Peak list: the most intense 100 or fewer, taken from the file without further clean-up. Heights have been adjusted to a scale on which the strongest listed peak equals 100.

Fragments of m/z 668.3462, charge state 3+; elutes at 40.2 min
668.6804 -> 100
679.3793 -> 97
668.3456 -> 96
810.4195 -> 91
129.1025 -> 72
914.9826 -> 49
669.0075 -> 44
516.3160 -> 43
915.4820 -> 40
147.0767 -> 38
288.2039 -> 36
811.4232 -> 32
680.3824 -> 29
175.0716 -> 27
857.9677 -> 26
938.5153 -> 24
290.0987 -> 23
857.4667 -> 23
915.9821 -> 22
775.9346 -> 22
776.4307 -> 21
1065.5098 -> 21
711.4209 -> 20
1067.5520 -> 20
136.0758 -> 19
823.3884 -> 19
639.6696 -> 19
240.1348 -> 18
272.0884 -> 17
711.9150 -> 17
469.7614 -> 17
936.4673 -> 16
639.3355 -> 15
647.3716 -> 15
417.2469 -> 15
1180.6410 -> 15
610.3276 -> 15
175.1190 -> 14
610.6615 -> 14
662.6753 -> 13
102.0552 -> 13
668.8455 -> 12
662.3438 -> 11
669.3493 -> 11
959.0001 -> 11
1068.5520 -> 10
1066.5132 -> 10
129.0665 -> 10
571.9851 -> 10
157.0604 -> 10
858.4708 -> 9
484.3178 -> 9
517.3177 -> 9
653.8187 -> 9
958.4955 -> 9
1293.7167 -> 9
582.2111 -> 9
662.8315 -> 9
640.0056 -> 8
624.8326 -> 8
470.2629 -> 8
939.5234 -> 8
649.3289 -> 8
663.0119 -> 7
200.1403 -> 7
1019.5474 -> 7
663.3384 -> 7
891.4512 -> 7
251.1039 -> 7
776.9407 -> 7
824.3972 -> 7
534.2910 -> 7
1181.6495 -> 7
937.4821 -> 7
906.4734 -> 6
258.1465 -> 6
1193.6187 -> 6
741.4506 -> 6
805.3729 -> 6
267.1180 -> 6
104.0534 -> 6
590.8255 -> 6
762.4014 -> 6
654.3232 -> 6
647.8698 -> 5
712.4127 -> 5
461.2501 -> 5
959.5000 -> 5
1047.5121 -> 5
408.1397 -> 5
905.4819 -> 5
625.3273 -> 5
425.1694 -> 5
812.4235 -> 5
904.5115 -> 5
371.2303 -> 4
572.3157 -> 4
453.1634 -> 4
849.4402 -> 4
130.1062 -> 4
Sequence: SSDYEKLLEKMYVELR
ID confidence: low, 50%
Other candidates: SSDYEKILEKMYVELR (low, 50%)
Fragment matches (top candidate):
- parent+++ M+1, 668.6804
- y5, 679.3793
- parent+++, 668.3456
- y6, 810.4195
- y14++, 914.9826
- y4, 516.3160
- y14++ M+1, 915.4820
- a2, 147.0767
- y2, 288.2039
- y6 M+1, 811.4232
- y5 M+1, 680.3824
- b2, 175.0716
- y13++ M+1, 857.9677
- y7, 938.5153
- b3, 290.0987
- y13++, 857.4667
- y14++ M+2, 915.9821
- y12++, 775.9346
- y12++ M+1, 776.4307
- b9, 1065.5098
- y11++, 711.4209
- y8, 1067.5520
- Imm-Y, 136.0758
- b7, 823.3884
- y15+++ M+1, 639.6696
- internal EK-H2O, 240.1348
- b3-H2O, 272.0884
- y7++, 469.7614
- b8, 936.4673
- y15+++, 639.3355
- y10++, 647.3716
- y3, 417.2469
- y9, 1180.6410
- y14+++, 610.3276
- y1, 175.1190
- y14+++ M+1, 610.6615
- parent-H2O+++ M+1, 662.6753
- Imm-E, 102.0552
- parent-H2O+++, 662.3438
- y15++ M+1, 959.0001
- y8 M+1, 1068.5520
- b9 M+1, 1066.5132
- y13+++, 571.9851
- b2-H2O, 157.0604
- y13++ M+2, 858.4708
- internal EKLL, 484.3178
- y4 M+1, 517.3177
- b11-H2O++, 653.8187
- y15++, 958.4955
- y10, 1293.7167
- b5, 582.2111
- b11++, 662.8315
- y15+++ M+2, 640.0056
- y7++ M+1, 470.2629
- y7 M+1, 939.5234
- parent-H2O+++ M+2, 663.0119
- b11++ M+1, 663.3384
- b7 M+1, 824.3972
- y8++, 534.2910
- y9 M+1, 1181.6495
- y14-NH3++, 906.4734
- internal EK, 258.1465
- b10, 1193.6187
- b7-H2O, 805.3729
- Imm-M, 104.0534
- y9++, 590.8255
- b11-H2O++ M+1, 654.3232
- y10++ M+1, 647.8698
- y7-NH3++, 461.2501
- y15++ M+2, 959.5000
- b9-H2O, 1047.5121
- internal DYE, 408.1397
- a4, 425.1694
- y6 M+2, 812.4235
- internal EKL, 371.2303
- y13+++ M+1, 572.3157
- b4, 453.1634

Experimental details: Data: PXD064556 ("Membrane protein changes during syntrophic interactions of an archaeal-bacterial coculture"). The study covers Nitratidesulfovibrio vulgaris str. Hildenborough and Methanococcus maripaludis S2. Sample conditions: treatment: monoculture; material: whole cells; medium: CCMA medium, anaerobic, 37 °C; time: stationary phase. enzyme=trypsin. Note that the data were acquired on Orbitrap Exploris 480 with HCD fragmentation.